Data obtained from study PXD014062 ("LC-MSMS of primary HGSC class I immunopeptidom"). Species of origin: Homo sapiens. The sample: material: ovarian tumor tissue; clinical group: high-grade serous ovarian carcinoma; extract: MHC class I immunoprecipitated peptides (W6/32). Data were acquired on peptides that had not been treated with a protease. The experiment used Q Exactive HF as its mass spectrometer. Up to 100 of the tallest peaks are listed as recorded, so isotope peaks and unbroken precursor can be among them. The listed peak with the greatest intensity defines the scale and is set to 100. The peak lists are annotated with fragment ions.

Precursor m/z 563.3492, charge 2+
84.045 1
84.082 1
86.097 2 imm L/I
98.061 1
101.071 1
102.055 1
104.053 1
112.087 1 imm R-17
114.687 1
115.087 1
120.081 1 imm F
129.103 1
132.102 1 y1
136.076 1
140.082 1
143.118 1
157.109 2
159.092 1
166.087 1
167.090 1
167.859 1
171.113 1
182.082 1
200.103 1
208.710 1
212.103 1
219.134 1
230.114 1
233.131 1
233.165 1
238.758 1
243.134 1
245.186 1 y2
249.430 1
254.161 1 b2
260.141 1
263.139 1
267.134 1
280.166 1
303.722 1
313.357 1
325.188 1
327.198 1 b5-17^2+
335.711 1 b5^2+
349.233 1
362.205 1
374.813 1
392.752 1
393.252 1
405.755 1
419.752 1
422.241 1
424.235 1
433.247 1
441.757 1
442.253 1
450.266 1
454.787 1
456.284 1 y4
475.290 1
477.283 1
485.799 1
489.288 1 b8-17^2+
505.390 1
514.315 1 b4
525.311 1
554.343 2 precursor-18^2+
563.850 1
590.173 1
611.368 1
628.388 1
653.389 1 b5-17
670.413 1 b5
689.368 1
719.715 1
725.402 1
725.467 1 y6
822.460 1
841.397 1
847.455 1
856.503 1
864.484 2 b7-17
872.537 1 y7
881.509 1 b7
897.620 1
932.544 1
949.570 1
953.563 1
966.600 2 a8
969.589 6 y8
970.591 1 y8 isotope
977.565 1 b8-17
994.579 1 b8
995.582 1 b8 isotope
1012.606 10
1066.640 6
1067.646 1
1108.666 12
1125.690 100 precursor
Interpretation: RPFLRPNII
Certainty: good
Precursor error: +1.8 ppm; Explained intensity: 74%; Protein match: NFX1-type zinc finger-containing protein 1 (ZNFX1, Q9P2E3); Location: 350-358; Species: Homo sapiens; Observed mass: 1124.684 Da; Stretches of unproven order: P6-N7